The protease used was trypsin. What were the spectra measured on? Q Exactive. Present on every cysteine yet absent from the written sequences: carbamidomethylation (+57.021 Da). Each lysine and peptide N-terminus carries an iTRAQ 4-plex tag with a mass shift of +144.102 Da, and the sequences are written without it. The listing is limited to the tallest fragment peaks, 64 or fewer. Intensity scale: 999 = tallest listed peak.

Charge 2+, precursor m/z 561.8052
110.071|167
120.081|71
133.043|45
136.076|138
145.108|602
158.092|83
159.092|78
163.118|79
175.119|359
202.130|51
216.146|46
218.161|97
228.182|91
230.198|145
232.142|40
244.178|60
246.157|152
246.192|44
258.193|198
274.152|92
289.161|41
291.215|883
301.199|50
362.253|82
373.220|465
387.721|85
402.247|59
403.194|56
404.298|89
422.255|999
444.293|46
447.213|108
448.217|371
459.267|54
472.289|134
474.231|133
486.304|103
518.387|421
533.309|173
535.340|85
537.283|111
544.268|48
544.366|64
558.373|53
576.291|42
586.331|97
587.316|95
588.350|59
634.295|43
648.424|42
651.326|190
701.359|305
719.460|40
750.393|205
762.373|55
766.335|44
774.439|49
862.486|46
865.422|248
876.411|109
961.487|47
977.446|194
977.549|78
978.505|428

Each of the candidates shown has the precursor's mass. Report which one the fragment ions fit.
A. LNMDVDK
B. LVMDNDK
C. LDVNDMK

C, which is LDVNDMK.

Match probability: 99%
Peak annotations: y2 (422.255); y1 (291.215); whole tag (145.108); b2 (373.220); b5 (701.359); y6 (865.422); y5 (750.393); b1 (258.193); y4 (651.326); a1 (230.198); b3 (472.289); y3 (537.283); b4 (586.331); a3 (444.293); y4-NH3 (634.295)